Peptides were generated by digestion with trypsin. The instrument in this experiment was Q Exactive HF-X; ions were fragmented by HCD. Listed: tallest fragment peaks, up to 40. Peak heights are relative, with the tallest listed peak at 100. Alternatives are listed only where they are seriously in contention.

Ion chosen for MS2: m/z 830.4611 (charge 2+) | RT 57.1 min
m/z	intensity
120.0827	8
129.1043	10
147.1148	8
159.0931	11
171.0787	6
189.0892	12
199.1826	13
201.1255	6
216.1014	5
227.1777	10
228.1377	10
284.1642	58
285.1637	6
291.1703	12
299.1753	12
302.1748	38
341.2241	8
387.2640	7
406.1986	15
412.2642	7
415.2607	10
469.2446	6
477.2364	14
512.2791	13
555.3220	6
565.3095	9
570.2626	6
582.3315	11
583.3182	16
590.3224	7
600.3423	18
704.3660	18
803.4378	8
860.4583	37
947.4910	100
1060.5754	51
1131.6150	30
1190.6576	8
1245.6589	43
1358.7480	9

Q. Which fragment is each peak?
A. y1 +K 147.11 | y3 +SG 291.17 | y4 +D 406.20 | y5 +A 477.24 | y6 +L 590.32 | y7 +N 704.37 | y8 +V 803.44 | y9 +G 860.46 | y10 +S 947.49 | y11 +I 1060.58 | y12 +A 1131.62 | y13 +N 1245.66 | y14 +L 1358.75 | b2 +TS 189.09 | b3 +L 302.17 | b4 +L 415.26 | b6 +NA 600.34 | y1-H2O 129.10 | b2-H2O 171.08 | b3-H2O 284.16 | b5-NH3 512.28 | b6-H2O 582.33 | b6-NH3 583.32 | a4 387.26 | internal-LL-CO 199.18 | internal-SL 201.13 | internal-LL 227.18 | internal-LN 228.14 | internal-LNA 299.18 | internal-LLN 341.22 | internal-LLNA 412.26

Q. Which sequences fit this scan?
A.
  TSLLNAISGVNLADSGK	99%

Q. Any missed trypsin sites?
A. Zero.